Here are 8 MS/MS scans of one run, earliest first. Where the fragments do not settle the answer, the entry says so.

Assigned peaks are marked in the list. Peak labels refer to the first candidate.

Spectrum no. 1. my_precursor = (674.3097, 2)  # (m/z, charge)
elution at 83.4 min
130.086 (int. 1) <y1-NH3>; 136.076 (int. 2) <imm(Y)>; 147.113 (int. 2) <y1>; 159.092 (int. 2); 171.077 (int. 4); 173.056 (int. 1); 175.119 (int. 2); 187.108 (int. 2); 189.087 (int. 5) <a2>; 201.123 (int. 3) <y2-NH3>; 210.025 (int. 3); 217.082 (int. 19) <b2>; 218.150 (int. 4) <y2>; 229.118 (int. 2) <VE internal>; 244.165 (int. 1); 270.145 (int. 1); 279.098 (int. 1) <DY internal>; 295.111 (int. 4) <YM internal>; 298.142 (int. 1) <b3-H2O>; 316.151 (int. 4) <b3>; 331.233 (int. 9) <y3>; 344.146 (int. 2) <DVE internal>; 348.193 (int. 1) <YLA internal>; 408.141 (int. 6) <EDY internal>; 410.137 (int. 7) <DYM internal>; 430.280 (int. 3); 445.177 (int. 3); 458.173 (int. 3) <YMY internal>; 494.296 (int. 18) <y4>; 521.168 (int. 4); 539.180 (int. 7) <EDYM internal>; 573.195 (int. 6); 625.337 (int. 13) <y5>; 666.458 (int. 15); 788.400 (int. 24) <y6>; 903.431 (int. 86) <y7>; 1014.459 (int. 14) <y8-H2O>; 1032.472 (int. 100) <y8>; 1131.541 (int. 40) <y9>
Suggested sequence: TDVEDYMYLAK
Reliability: 0.99
Molecular formula: C60H90N12O21S; Taxon: Homo sapiens

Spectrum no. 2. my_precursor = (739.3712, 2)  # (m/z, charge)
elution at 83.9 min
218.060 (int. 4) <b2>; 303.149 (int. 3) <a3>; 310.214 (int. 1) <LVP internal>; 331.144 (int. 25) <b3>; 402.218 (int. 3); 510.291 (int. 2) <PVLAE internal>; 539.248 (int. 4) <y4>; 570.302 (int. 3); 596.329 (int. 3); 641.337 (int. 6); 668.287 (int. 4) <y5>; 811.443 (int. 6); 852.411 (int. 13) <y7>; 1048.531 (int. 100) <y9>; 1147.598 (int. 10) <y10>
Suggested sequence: C[+57.0215]GLVPVLAENYN[+0.9840]K
Reliability: 0.50
Could also be: C[+57.0215]GLVPVLAEN[+0.9840]YNK - 0.45
Same sequence; the site is what is uncertain.
Taxon: Homo sapiens

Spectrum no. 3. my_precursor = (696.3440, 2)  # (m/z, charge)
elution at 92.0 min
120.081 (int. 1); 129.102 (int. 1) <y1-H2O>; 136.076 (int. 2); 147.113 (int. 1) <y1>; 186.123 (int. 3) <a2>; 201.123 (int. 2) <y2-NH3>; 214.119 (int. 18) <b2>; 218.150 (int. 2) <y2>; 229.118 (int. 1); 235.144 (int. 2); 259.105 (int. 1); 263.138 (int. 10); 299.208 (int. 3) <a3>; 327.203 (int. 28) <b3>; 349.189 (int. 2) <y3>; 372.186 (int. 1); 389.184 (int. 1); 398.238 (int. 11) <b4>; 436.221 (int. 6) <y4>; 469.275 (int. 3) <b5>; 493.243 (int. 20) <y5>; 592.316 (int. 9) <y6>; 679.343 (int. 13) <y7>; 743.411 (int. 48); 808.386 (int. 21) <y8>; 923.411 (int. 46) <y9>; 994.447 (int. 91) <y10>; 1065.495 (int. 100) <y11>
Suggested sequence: [+43.0058]-GILAADESVGSMAK
Reliability: 0.85
Molecular formula: C57H98N16O22S; Taxon: Homo sapiens

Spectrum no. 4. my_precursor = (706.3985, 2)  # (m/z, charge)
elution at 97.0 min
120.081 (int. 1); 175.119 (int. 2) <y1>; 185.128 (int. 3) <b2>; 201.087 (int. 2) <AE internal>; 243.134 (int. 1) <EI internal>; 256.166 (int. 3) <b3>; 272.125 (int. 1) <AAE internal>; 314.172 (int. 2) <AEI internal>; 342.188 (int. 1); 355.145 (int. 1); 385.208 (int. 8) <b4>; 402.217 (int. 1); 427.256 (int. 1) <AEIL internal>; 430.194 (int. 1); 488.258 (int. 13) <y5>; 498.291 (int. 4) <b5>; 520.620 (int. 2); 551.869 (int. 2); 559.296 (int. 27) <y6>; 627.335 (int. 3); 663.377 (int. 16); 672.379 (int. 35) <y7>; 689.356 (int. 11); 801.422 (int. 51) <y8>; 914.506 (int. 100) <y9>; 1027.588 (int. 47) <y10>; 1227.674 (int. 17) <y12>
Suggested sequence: LAAEILELAGNAAR
Reliability: 0.99
Molecular formula: C61H106N18O20; Taxon: Homo sapiens

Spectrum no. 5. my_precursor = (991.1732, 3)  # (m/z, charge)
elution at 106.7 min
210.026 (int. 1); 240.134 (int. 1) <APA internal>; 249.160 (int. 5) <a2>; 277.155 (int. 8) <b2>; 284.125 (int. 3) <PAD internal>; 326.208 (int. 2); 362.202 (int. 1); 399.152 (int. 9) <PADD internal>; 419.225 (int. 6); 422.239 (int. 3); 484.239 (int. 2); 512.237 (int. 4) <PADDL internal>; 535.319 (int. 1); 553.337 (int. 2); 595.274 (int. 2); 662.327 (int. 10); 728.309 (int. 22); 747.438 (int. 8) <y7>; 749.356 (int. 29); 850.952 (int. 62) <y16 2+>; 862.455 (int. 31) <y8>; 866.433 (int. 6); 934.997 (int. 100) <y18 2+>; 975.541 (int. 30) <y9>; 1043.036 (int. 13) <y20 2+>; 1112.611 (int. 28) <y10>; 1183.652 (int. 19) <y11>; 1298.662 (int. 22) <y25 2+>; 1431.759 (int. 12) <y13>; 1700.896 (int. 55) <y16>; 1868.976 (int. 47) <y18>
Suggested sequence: IYVPADDLTDPAPATTFAHLDATTVLSR
Reliability: 0.90
Molecular formula: C133H207N33O44; Taxon: Homo sapiens

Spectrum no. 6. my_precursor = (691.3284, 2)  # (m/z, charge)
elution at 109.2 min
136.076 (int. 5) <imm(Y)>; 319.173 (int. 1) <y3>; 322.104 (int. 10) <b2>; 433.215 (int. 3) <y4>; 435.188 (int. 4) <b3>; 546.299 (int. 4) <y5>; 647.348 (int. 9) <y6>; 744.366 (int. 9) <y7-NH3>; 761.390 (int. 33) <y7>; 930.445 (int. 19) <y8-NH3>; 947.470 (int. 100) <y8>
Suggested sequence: [+43.0058]-DYIWNTLNSGR
Reliability: 0.85
Molecular formula: C60H88N18O20; Taxon: Homo sapiens

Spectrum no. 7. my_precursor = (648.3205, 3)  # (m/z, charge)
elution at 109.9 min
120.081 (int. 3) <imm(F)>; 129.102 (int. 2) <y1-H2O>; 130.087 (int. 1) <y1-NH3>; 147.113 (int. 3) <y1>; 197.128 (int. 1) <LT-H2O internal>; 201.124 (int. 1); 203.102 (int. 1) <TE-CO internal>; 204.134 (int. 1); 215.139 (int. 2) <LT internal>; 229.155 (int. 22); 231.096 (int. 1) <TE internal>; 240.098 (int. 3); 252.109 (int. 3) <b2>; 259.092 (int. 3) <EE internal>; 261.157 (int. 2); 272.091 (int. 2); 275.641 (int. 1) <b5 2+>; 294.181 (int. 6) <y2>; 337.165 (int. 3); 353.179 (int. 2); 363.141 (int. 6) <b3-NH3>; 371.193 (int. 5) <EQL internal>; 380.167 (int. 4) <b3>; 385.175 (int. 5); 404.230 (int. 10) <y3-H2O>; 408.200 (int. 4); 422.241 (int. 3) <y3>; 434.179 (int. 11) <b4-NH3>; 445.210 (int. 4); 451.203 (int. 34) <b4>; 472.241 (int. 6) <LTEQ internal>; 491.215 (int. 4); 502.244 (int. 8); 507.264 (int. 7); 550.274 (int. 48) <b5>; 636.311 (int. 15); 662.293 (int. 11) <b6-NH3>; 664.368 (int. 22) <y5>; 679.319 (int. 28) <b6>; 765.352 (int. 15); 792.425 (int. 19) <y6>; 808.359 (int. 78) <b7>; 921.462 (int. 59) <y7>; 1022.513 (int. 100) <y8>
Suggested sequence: [+43.0058]-HAQAVEELTEQLEQFK
Reliability: 0.85
Molecular formula: C84H131N23O30; Taxon: Homo sapiens

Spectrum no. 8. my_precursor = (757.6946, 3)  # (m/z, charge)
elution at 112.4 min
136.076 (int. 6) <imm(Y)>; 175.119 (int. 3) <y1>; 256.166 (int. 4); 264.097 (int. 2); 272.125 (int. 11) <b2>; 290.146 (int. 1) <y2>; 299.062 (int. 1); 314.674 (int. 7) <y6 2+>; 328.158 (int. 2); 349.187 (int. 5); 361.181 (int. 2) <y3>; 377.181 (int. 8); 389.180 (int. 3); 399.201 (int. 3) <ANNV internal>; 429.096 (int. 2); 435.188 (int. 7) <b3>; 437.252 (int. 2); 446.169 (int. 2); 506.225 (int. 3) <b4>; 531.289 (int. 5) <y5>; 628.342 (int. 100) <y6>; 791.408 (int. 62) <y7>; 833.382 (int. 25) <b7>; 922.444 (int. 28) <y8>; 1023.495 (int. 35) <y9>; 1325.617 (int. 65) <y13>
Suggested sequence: [+43.0058]-DLYANNVLSGGTTMYPGIADR
Reliability: 0.75

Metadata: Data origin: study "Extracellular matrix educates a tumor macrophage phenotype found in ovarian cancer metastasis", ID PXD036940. Organism: Homo sapiens. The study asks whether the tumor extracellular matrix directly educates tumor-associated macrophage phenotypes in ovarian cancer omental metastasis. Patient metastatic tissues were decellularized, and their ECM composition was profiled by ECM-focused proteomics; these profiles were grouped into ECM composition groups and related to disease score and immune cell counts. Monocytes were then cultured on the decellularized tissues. Decellularized tissue sections; ECM enriched, solubilized in 8 M urea, reduced, alkylated, Lys-C and trypsin digested; label-free nanoUPLC-MS/MS (Orbitrap), Mascot search. Experimental condition: clinical group: ovarian cancer metastasis; extract: ECM enrichment, urea solubilization, trypsin digest. Digestion of the proteins employed trypsin. MS instrument: Q Exactive.